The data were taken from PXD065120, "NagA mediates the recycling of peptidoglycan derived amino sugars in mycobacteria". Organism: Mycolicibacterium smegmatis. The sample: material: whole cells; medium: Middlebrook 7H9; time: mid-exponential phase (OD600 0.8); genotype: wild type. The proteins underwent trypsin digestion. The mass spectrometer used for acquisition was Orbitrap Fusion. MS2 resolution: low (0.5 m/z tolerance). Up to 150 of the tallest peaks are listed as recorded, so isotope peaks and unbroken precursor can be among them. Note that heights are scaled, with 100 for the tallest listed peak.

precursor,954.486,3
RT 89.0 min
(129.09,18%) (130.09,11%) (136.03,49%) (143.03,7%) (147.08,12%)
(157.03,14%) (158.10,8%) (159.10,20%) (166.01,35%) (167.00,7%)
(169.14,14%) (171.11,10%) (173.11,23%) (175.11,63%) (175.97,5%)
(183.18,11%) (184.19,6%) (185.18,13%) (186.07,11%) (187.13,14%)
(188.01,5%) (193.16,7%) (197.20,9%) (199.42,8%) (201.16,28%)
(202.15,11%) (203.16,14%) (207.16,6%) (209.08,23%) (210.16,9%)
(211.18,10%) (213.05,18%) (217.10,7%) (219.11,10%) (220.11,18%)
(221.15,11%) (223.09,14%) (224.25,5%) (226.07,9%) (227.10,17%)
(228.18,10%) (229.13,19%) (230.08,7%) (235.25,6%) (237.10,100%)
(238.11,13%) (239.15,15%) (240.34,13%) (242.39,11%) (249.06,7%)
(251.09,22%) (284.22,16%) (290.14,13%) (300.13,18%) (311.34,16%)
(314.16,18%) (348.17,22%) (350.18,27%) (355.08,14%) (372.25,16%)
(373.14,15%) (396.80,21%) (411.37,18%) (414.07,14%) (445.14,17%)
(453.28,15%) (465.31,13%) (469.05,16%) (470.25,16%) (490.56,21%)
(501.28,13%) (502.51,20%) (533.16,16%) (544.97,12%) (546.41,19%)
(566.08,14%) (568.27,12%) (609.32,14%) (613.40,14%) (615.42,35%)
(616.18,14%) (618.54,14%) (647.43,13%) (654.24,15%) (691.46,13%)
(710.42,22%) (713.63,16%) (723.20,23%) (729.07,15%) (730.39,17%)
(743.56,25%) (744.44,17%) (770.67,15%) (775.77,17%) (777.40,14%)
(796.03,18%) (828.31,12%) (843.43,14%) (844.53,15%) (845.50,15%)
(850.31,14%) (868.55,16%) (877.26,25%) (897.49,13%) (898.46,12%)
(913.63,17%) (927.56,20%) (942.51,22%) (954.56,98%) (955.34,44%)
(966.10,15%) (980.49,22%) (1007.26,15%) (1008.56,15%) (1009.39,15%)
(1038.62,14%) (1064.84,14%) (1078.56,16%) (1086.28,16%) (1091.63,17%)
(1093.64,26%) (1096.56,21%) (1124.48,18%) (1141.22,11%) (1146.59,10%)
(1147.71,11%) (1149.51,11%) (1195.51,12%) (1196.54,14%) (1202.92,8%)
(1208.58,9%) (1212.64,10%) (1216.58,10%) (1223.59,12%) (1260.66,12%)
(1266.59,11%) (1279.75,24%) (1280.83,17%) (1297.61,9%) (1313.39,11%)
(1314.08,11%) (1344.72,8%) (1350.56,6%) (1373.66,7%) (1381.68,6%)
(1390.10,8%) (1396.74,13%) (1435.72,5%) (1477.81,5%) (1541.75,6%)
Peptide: VHLDQETGQTVIGGM[Oxidation]GELHLDILVDR [confident, 99%]
Formula: C122H201N35O42S
Theoretical neutral mass: 2860.4389 Da
Matched intensity: 20%
Protein match: Elongation factor G (fusA, A4ZHU4)
Position in protein: 444-469
Species: Mycolicibacterium smegmatis
Neutral mass: 2860.436 Da
Peak assignments:
| m/z | ion |
|---|---|
| 175.11 | y1 |
| 290.14 | y2 |
| 615.42 | y5 |
| 730.39 | y6 |
| 843.43 | y7 |
| 1093.64 | y9 |
| 1279.75 | y11 |
| 877.26 | y16++ |
| 927.56 | y17++ |
| 1313.39 | y24++ |
| 1381.68 | y25++ |
| 237.10 | b2 |
| 350.18 | b3 |
| 465.31 | b4 |
| 1008.56 | b9 |
| 1208.58 | b11 |
| 1435.72 | b14 |
| 219.11 | b2-H2O |
| 980.49 | y8 or a9 |
| 1280.83 | y11 isotope |